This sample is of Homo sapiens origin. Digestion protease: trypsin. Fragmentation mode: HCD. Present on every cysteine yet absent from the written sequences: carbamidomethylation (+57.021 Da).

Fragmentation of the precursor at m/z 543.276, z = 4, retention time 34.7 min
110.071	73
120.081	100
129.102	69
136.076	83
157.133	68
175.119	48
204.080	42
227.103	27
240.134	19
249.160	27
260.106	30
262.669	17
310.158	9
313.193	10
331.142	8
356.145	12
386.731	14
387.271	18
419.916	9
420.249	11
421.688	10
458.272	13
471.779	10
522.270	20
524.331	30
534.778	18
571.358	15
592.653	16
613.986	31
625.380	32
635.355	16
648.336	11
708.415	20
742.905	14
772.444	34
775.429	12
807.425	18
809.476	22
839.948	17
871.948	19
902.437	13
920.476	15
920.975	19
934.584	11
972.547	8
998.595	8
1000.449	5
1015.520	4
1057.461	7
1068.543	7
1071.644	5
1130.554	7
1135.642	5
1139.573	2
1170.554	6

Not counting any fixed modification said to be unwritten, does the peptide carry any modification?
Yes, record oxidation on M17.

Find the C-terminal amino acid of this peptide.
R (arginine).

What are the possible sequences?
VCAPEETTFHLLHLSLM[Oxidation]R
Confidence: very high, 99%
Runners-up: n/a

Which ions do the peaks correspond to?
y1 +R 175.12
y4 +SLM[Oxidation] 522.27
y5 +L 635.36
y9 1135.64
y12^2+ +TTF 742.91
y13^2+ +E 807.43
y14^2+ +E 871.95
y15^2+ +P 920.48
y15^3+ 613.99
b2 +VC 260.11
b3 +A 331.14
y4-64 458.27
y5-64 571.36
y6-64 708.42
y8-64 934.58
y9-64 1071.64
y13-64^2+ 775.43
y14-64^2+ 839.95
internal PEE 356.15
imm H 110.07
imm F 120.08
y15^2+ isotope 920.98

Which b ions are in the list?
b2 and b3.

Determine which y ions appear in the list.
y1, y4, y5, y9, y12, y13, y14 and y15.

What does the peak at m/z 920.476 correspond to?
What appears at m/z 920.476 is y15^2+, namely the last 15 residues (PEETTFHLLHLSLMR), charge 2+.